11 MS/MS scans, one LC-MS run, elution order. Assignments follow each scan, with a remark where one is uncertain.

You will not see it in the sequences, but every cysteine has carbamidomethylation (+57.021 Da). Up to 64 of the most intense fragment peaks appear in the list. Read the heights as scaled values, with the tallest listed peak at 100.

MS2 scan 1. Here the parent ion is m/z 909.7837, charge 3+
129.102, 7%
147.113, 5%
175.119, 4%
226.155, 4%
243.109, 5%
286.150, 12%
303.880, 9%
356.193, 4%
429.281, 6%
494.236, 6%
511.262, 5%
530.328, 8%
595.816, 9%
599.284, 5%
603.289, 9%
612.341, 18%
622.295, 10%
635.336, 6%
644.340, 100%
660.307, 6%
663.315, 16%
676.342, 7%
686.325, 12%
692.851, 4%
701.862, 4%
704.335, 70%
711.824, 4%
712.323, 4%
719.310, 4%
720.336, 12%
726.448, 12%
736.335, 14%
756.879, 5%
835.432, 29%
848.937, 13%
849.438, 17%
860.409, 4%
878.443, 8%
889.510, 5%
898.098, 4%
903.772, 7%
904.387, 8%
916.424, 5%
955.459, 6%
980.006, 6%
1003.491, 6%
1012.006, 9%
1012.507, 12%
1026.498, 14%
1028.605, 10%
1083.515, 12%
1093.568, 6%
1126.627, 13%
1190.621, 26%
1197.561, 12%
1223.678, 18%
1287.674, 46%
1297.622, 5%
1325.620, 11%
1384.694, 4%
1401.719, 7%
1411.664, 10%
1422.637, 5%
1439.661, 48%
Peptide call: REPGYTPPGAGNQNPPGM(+15.99)YPVTGPKK as its M+1 isotope - 95%
PTMs: oxidation on M18; Theoretical neutral mass: 2725.3282 Da; Intensity explained: 80%
Fragment matches:
y1 +K: 147.11
y4 +GPK: 429.28
y5 +T: 530.33
y7 +PV: 726.45
y8 +Y: 889.51
y10 +GM(+15.99): 1093.57
y11 +P: 1190.62
y11++: 595.82
y12 +P: 1287.67
y12++: 644.34
y13 +N: 1401.72
y20++: 1012.01
b2 +RE: 286.15
b5 +PGY: 603.29
b6 +T: 704.34
b9 +PPG: 955.46
b10 +A: 1026.50
b11 +G: 1083.52
b12 +N: 1197.56
b12++: 599.28
b13 +Q: 1325.62
b13++: 663.32
b14 +N: 1439.66
b14++: 720.34
y1-H2O: 129.10
y11-CH4SO: 1126.63
y12-CH4SO: 1223.68
y12-CH4SO++: 612.34
y12-H2O++: 635.34
y13-NH3: 1384.69
y13-NH3++: 692.85
y14-NH3++: 756.88
y20-CH4SO++: 980.01
y20-NH3++: 1003.49
b6-H2O: 686.33
b14-NH3: 1422.64
b14-NH3++: 711.82
a6: 676.34
a13: 1297.62
a14: 1411.66
p-NH3+++: 903.77
int(PK): 226.16
int(NQ): 243.11
int(PPGAGN): 494.24
b14-NH3++ isotope: 712.32
y20++ isotope: 1012.51

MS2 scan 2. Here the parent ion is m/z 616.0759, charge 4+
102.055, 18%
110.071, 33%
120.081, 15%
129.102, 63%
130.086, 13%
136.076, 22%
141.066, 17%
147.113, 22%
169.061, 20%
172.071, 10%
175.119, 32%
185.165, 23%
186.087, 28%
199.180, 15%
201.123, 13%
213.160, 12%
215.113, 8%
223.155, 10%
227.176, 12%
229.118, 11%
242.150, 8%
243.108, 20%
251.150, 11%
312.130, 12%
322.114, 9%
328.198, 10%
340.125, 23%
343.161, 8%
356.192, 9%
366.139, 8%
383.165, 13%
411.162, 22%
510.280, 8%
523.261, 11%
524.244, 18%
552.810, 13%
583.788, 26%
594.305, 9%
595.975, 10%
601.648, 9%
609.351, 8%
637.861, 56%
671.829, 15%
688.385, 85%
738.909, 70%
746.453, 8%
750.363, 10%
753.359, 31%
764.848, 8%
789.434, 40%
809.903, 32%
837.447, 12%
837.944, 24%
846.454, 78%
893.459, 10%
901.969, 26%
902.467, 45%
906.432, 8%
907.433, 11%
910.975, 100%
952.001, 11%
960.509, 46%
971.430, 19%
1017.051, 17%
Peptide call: ANGGGALVENTTTGISRDTQTLKR as its M+1 isotope - 99%
PTMs: none; Theoretical neutral mass: 2459.2728 Da; Intensity explained: 65%
Fragment matches:
y1 +R: 175.12
y6: 746.45
y9++ +SRD: 552.81
y10++ +I: 609.35
y11++ +G: 637.86
y12++ +T: 688.39
y13++ +T: 738.91
y14++ +T: 789.43
y15++ +N: 846.45
y16++ +E: 910.98
y17++ +V: 960.51
y18++ +L: 1017.05
b2 +AN: 186.09
b3 +G: 243.11
y15-H2O++: 837.45
y15-NH3++: 837.94
y16-H2O++: 901.97
y16-NH3++: 902.47
y17-NH3++: 952.00
b2-NH3: 169.06
b5-NH3: 340.13
b6-NH3: 411.16
b7-H2O: 523.26
b7-NH3: 524.24
a3: 215.11
int(NG): 172.07
int(LV-CO): 185.17
int(IS): 201.12
int(LV): 213.16
int(VE): 229.12
int(GAL): 242.15
int(VEN): 343.16
E immonium: 102.06

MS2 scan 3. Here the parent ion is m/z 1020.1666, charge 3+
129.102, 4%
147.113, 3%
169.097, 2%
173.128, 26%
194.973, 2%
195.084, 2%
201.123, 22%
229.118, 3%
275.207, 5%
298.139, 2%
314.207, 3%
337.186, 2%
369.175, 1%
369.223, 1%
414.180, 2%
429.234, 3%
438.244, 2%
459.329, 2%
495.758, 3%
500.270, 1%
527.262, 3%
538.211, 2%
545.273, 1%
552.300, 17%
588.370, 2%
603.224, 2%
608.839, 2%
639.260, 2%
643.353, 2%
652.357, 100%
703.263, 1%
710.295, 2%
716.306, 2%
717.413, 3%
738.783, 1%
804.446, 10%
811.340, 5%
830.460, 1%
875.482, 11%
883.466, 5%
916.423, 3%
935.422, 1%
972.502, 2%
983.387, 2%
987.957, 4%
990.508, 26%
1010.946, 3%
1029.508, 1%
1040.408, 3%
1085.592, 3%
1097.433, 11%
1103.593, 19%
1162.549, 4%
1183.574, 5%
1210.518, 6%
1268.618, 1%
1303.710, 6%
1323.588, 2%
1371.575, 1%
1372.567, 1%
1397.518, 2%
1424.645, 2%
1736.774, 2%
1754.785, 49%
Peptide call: ALMDEVVKATSRGCITIIGGGDTATCCAK as its M+3 isotope - 90%
PTMs: only the fixed ones; Theoretical neutral mass: 3054.4606 Da; Intensity explained: 27%
Fragment matches:
y1 +K: 147.11
y4 +CCA: 538.21
y5 +T: 639.26
y6 +A: 710.30
y7 +T: 811.34
y9 +GD: 983.39
y10 +G: 1040.41
y11 +G: 1097.43
y12 +I: 1210.52
y13 +I: 1323.59
y14 +T: 1424.65
y17 +GCI: 1754.79
y1-H2O: 129.10
y2-NH3: 201.12
y17-H2O: 1736.77

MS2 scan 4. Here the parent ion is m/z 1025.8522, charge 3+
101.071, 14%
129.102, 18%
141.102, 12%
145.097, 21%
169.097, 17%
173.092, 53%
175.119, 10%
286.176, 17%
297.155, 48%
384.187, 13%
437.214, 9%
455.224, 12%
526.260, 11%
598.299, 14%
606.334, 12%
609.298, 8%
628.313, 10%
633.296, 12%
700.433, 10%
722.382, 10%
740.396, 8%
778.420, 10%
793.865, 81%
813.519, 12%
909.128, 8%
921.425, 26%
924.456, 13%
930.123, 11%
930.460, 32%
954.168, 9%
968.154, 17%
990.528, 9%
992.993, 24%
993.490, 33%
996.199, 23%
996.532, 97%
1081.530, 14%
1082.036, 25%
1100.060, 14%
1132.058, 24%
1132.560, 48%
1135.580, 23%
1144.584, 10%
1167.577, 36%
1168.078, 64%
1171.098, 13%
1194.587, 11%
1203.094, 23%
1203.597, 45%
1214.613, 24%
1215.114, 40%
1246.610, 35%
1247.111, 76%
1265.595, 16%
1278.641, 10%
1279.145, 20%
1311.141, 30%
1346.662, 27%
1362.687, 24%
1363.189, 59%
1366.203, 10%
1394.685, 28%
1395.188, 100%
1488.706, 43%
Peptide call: TALPAQSAATLPARTQETPSAQM(+15.99)EGFLNR as its M+2 isotope - 90%
PTMs: oxidation on M23; Theoretical neutral mass: 3072.5298 Da; Intensity explained: 60%
Fragment matches:
y1 +R: 175.12
y5: 606.33
y11: 1265.60
y11++: 633.30
y20++: 1132.06
y21++ +A: 1167.58
y22++ +A: 1203.09
y23++ +S: 1246.61
y26++ +PAQ: 1394.69
y26+++: 930.12
b2 +TA: 173.09
b3 +L: 286.18
b8: 740.40
y20-CH4SO++: 1100.06
y21-CH4SO++: 1135.58
y22-CH4SO++: 1171.10
y22-NH3++: 1194.59
y23-CH4SO++: 1214.61
y26-CH4SO++: 1362.69
b8-H2O: 722.38
a2: 145.10
int(PAQ): 297.16
int(PAQS): 384.19
int(PAQSA): 455.22
int(PAQSAA): 526.26
Q immonium: 101.07
y26+++ isotope: 930.46
y20++ isotope: 1132.56
y21++ isotope: 1168.08
y22++ isotope: 1203.60
y23-CH4SO++ isotope: 1215.11
y23++ isotope: 1247.11
y26-CH4SO++ isotope: 1363.19
y26++ isotope: 1395.19

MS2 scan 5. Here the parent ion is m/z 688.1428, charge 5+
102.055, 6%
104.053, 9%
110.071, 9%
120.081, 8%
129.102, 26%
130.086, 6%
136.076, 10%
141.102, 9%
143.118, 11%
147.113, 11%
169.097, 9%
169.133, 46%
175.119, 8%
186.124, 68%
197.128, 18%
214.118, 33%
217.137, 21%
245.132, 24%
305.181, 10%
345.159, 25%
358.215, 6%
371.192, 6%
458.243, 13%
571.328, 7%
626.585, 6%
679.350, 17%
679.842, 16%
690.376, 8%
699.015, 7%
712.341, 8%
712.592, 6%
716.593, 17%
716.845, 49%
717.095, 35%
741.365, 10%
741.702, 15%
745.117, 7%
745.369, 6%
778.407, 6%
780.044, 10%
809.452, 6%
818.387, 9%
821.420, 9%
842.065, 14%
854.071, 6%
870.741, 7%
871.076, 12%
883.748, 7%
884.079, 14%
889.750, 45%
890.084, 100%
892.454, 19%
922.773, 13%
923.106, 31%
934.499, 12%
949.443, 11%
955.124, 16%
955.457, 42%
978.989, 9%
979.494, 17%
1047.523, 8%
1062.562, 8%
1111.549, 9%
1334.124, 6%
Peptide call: NVMLLPVGSADDGAHSQNEKLNRYNYIEGTK as its M+3 isotope - 90%
PTMs: none; Theoretical neutral mass: 3432.6732 Da; Intensity explained: 55%
Fragment matches:
y1 +K: 147.11
y3 +GT: 305.18
y16++: 978.99
y17++ +H: 1047.52
y19++ +GA: 1111.55
y19+++: 741.37
y23+++: 870.74
y24++ +G: 1334.12
y24+++: 889.75
y25+++ +V: 922.77
y26+++ +P: 955.12
b2 +NV: 214.12
b3 +M: 345.16
b4 +L: 458.24
b5 +L: 571.33
y1-H2O: 129.10
y1-NH3: 130.09
a2: 186.12
int(MLL): 358.22
E immonium: 102.06
M immonium: 104.05
H immonium: 110.07
Y immonium: 136.08
y19+++ isotope: 741.70
y23+++ isotope: 871.08
y24+++ isotope: 890.08
y25+++ isotope: 923.11
y26+++ isotope: 955.46
y16++ isotope: 979.49

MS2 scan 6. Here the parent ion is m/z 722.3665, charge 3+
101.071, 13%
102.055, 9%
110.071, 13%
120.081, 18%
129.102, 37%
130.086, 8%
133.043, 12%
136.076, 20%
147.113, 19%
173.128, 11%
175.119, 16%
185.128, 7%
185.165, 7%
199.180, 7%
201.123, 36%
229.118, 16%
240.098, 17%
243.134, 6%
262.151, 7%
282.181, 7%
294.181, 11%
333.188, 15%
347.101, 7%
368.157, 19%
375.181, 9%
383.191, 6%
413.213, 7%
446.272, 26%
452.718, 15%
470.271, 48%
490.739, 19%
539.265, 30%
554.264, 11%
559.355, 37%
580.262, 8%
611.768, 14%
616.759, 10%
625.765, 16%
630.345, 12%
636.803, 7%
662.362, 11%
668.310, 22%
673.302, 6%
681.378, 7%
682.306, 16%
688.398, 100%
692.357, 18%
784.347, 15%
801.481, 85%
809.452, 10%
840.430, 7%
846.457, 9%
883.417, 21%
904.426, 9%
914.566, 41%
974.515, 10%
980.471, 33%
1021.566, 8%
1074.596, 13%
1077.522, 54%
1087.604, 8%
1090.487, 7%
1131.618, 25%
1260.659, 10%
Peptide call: RAM(+15.99)KGAGTDEGCLIEILASR as its M+1 isotope - 99%
PTMs: oxidation on M3; Theoretical neutral mass: 2163.0776 Da; Intensity explained: 44%
Fragment matches:
y1 +R: 175.12
y2 +S: 262.15
y3 +A: 333.19
y4 +L: 446.27
y5 +I: 559.36
y6 +E: 688.40
y7 +I: 801.48
y8 +L: 914.57
y9 +C: 1074.60
y10 +G: 1131.62
y11 +E: 1260.66
b3 +RAM(+15.99): 375.18
b9: 904.43
b9++: 452.72
b11 +EG: 1090.49
b12++ +C: 625.77
b13++ +L: 682.31
b4-H2O++: 243.13
b9-CH4SO: 840.43
b12-H2O++: 616.76
b13-H2O++: 673.30
int(LA): 185.13
int(EGC): 347.10
E immonium: 102.06
C(cam) immonium: 133.04

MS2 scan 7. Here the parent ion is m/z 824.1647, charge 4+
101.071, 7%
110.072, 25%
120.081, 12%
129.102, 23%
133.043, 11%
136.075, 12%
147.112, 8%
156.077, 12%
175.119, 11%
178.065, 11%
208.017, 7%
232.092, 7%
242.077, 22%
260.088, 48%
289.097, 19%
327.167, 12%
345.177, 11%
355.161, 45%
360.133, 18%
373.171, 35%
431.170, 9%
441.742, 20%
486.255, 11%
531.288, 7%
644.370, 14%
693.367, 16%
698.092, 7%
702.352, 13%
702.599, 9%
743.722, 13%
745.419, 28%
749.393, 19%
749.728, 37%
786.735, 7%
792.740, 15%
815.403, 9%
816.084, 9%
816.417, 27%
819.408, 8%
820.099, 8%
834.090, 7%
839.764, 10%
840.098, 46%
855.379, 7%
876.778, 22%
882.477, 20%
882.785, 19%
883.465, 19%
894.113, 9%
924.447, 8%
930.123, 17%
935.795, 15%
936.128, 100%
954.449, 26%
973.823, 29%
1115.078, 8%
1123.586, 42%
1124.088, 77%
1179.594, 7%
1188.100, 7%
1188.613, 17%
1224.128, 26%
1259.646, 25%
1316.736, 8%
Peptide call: DGSLICQAAEPGKYRIESNYGVHTLEINR as its M+3 isotope - 75%; else DGSLICQAAEPGKYRIESN(+0.98)YGVHTLEINR as its M+2 isotope - 10%
Fragment matches (best match):
y1 +R: 175.12
y4 +EIN: 531.29
y5 +L: 644.37
y6 +T: 745.42
y7 +H: 882.48
y7++: 441.74
y19++: 1123.59
y19+++: 749.39
y20++ +E: 1188.10
y21+++ +A: 816.08
y22+++ +A: 839.76
y24+++ +CQ: 935.80
b3 +DGS: 260.09
b4 +L: 373.17
b5 +I: 486.26
y19-NH3++: 1115.08
y20-NH3++: 1179.59
b3-H2O: 242.08
b4-H2O: 355.16
a3: 232.09
a4: 345.18
int(CQA): 360.13
int(CQAA): 431.17
Q immonium: 101.07
H immonium: 110.07
C(cam) immonium: 133.04
Y immonium: 136.08
y19+++ isotope: 749.73
y21+++ isotope: 816.42
y22+++ isotope: 840.10
y24+++ isotope: 936.13
y19++ isotope: 1124.09

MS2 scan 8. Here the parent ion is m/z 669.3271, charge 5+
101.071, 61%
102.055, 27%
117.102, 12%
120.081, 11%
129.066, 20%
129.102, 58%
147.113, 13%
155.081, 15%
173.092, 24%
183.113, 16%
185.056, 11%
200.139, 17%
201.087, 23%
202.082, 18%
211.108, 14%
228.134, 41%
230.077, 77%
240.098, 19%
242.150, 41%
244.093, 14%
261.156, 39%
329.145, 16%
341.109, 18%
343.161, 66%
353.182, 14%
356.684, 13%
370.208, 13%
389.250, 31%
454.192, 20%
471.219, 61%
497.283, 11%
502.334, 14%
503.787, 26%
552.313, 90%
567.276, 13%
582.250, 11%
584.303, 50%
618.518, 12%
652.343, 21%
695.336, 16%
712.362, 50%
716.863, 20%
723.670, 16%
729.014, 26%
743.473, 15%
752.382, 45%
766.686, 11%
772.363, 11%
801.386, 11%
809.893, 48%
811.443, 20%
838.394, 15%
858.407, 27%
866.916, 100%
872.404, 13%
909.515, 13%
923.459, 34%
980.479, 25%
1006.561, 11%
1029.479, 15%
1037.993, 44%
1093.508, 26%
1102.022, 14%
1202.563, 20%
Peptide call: NDLQLQVQAEQDNLNDAEERCDQLIKNK as its M+1 isotope - 99%
PTMs: only the fixed ones; Theoretical neutral mass: 3340.5954 Da; Intensity explained: 73%
Fragment matches:
y1 +K: 147.11
y2 +N: 261.16
y3 +K: 389.25
y4 +I: 502.33
y6 +QL: 743.47
y10++: 652.34
y11++ +E: 716.86
y12++ +A: 752.38
y13++ +D: 809.89
y14++ +N: 866.92
y15++ +L: 923.46
y16++ +N: 980.48
y17++ +D: 1037.99
y18++ +Q: 1102.02
b2 +ND: 230.08
b3 +L: 343.16
b4 +Q: 471.22
b5 +L: 584.30
b6 +Q: 712.36
y1-H2O: 129.10
y13-NH3++: 801.39
y14-NH3++: 858.41
y17-NH3++: 1029.48
y18-NH3++: 1093.51
b4-NH3: 454.19
b5-NH3: 567.28
b6-NH3: 695.34
a2: 202.08
int(AE-CO): 173.09
int(QV-CO): 200.14
int(AE): 201.09
int(QV): 228.13
int(LQ): 242.15
int(QD): 244.09
int(QAE): 329.15
int(QLQ): 370.21
Q immonium: 101.07
E immonium: 102.06

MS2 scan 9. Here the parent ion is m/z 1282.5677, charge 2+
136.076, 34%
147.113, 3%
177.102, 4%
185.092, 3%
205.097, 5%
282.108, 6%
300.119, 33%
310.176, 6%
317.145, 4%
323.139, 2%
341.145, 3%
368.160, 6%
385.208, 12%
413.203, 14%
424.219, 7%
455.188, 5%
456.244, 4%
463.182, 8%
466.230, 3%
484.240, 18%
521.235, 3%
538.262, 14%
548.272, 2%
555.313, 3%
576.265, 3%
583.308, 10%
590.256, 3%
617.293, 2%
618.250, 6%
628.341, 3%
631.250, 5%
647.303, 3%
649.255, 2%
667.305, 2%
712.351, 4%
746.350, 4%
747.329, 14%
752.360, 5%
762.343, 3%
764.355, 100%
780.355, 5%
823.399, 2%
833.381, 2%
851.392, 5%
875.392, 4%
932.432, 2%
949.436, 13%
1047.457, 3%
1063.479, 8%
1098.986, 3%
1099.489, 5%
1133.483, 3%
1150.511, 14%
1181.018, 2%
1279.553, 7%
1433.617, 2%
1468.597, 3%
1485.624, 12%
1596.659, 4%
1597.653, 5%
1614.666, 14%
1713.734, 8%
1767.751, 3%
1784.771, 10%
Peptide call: GFYPSDISVEW(+3.99)ESNGQPENNYK - 55%; else something else - 45%
Fragment matches:
y1 +K: 147.11
y2 +Y: 310.18
y3 +N: 424.22
y4 +N: 538.26
y5 +E: 667.31
y6 +P: 764.36
y8 +GQ: 949.44
y9 +N: 1063.48
y10 +S: 1150.51
y11 +E: 1279.55
y15: 1784.77
y19++: 1098.99
b2 +GF: 205.10
b3 +Y: 368.16
b7: 780.36
y4-NH3: 521.24
y6-H2O: 746.35
y6-NH3: 747.33
y7-NH3: 875.39
y10-NH3: 1133.48
y15-NH3: 1767.75
b6-H2O: 649.26
b7-H2O: 762.34
a2: 177.10
a7: 752.36
int(PS): 185.09
int(PSD-H2O): 282.11
int(PSD): 300.12
int(PEN): 341.15
int(PSDI): 413.20
int(PENN): 455.19
int(YPSD): 463.18
int(PENNY): 618.25
Y immonium: 136.08
y19++ isotope: 1099.49

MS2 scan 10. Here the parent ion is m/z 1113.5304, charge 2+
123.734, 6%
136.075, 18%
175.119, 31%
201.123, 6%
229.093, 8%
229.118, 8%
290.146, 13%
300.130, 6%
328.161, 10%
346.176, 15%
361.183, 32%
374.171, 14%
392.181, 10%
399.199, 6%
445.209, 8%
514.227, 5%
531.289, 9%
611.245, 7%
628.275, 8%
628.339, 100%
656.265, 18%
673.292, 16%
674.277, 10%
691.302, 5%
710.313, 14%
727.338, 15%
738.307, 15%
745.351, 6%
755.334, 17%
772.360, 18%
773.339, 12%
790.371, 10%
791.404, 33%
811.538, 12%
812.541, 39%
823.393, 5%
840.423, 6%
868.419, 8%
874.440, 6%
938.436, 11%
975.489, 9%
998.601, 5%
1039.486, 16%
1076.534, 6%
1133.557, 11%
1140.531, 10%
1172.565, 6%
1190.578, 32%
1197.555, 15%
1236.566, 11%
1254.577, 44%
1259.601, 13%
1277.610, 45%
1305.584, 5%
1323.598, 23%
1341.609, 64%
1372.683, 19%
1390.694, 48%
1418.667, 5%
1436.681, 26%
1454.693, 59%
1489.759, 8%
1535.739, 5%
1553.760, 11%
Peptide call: unidentified

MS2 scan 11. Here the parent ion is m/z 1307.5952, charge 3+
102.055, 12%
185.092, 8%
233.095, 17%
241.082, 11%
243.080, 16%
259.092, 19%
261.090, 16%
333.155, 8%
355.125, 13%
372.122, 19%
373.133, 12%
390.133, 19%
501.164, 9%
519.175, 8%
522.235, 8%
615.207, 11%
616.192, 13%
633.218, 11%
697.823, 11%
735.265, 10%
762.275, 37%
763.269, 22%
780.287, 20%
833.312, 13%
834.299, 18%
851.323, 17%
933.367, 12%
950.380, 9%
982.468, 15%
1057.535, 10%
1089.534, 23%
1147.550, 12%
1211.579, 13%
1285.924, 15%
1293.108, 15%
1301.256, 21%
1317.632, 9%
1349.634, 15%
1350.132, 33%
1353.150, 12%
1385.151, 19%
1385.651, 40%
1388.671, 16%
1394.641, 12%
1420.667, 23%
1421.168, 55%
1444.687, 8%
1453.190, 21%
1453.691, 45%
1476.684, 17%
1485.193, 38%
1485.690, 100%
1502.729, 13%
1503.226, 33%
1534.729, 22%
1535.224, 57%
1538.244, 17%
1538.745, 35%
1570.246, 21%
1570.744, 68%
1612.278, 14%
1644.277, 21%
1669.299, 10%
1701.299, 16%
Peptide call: EMEENFAVEAANYQDTIGRLQDEIQNMKEEM(+15.99)AR as its M+2 isotope - 45%; else EMEENFAVEAANYQ(+0.98)DTIGRLQDEIQNMKEEM(+15.99)AR as its M+1 isotope - 40%; else something else - 15%
Fragment matches (best match):
y4: 522.24
y11: 1394.64
y11++: 697.82
y16++: 982.47
y18++ +TI: 1089.53
y22++: 1349.63
y23++ +A: 1385.15
y24++ +A: 1420.67
y25++ +E: 1485.19
y26++ +V: 1534.73
y27++ +A: 1570.25
b2 +EM: 261.09
b3 +E: 390.13
b4 +E: 519.18
b5 +N: 633.22
b6 +F: 780.29
b7 +A: 851.32
y18-CH4SO++: 1057.54
y22-CH4SO++: 1317.63
y23-CH4SO++: 1353.15
y24-CH4SO++: 1388.67
y25-CH4SO++: 1453.19
y25-NH3++: 1476.68
y26-CH4SO++: 1502.73
y27-CH4SO++: 1538.24
b2-H2O: 243.08
b3-H2O: 372.12
b4-H2O: 501.16
b5-H2O: 615.21
b5-NH3: 616.19
b6-H2O: 762.28
b7-H2O: 833.31
b7-NH3: 834.30
b8-NH3: 933.37
a1: 102.06
a2: 233.10
p-NH3+++: 1301.26
int(EE-H2O): 241.08
int(EE): 259.09
int(NFA): 333.16
int(EEN-H2O): 355.13
int(EEN): 373.13
y22++ isotope: 1350.13
y23++ isotope: 1385.65
y24++ isotope: 1421.17
y25-CH4SO++ isotope: 1453.69
y25++ isotope: 1485.69
y26-CH4SO++ isotope: 1503.23
y26++ isotope: 1535.22
y27-CH4SO++ isotope: 1538.75
y27++ isotope: 1570.74

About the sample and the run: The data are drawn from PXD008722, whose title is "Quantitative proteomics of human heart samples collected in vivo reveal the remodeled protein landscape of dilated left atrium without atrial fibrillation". Organism: Homo sapiens. Recorded for this sample: material: right atrium biopsy; clinical group: mitral valve regurgitation; fraction: 11. The sample was digested using trypsin. Spectra were recorded on Q Exactive using HCD fragmentation.